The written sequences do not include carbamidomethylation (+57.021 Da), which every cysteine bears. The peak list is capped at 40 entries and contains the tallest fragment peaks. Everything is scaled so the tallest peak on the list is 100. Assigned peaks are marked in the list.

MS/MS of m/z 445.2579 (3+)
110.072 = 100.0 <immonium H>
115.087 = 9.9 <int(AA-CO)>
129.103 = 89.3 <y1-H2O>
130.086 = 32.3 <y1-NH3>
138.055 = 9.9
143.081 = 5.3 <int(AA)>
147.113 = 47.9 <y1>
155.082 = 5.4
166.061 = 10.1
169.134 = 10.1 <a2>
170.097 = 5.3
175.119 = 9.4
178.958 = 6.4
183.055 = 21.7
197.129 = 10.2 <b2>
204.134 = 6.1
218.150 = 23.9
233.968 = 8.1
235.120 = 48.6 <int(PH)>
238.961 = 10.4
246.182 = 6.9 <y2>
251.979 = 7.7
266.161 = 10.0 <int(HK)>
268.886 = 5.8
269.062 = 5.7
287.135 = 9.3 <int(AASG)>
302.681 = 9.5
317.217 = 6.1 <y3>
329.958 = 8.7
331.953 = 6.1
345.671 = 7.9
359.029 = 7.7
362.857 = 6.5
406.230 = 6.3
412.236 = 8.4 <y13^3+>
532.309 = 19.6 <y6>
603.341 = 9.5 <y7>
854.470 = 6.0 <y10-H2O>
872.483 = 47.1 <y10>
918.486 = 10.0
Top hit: VPHKPTAASGAAVK - 0.99
Modifications: none | Formula: C59H100N18O17 | Monoisotopic mass: 1332.7514 Da | Measured neutral mass: 1332.752 Da

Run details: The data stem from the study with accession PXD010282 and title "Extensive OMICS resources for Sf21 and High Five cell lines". Species listed for the study: Spodoptera frugiperda and Trichoplusia ni. Recorded for this sample: strain: Sf21; material: cells; extract: tryptic peptides, high pH reversed-phase prefractionated; method: MaxQuant Andromeda peak list, HCD FTMS. Protease used: trypsin. Fragment peaks have been charge-reduced to 1+ wherever their charge could be determined.